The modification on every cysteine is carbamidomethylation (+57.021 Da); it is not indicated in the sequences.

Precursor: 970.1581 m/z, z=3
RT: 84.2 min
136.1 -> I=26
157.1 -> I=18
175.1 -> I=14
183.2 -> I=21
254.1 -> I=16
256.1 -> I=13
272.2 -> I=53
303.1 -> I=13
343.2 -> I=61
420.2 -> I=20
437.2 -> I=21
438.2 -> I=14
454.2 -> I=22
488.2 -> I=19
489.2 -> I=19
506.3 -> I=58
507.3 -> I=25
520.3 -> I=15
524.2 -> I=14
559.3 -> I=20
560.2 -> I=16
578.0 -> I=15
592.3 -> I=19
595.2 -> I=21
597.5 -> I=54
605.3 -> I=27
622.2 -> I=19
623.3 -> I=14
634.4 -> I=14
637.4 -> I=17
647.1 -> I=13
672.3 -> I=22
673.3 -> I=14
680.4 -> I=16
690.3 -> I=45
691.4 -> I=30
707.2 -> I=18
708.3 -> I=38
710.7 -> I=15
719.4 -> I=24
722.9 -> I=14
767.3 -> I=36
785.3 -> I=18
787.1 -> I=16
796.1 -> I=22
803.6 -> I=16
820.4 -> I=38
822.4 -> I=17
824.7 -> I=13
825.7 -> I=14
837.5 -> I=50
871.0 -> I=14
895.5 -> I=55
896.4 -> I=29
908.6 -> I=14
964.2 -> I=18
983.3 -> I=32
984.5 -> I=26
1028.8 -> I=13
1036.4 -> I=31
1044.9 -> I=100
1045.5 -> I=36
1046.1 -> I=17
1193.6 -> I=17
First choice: AISTDGYIPGTSVGPNNAPLYTNVYAPR
Confidence in the match: very strong
Mass error: +4.2 ppm | Cleavages seen: 9 of 27 | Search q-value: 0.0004 | Order taken from the database: A1-Y7, I8-A18, P19-L20, A26-P27
Matched peaks: y3+ = 343.2; y4+ = 506.3; y10++ = 597.5; y2+ or b3+ = 272.2; b7-H2O+ or y12++ = 690.3; b7+ = 708.3; y7+ = 820.4; b21++ = 1045.5; y8+ = 983.3; y5+ = 605.3; imm. Y = 136.1; y8+ 13C = 984.5; y4+ 13C = 507.3; y6+ = 719.4; b5+ or y4-H2O+ = 488.2; a2+ or y1-H2O+ = 157.1; y10+ = 1193.6; y1+ = 175.1

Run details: Organisms in this study: Rhizobium sp. Leaf68 and Sphingomonas sp. Leaf257. Protein cleavage by trypsin. Which instrument and fragmentation? Orbitrap Fusion and HCD. MS2 resolution: low (0.5 m/z tolerance).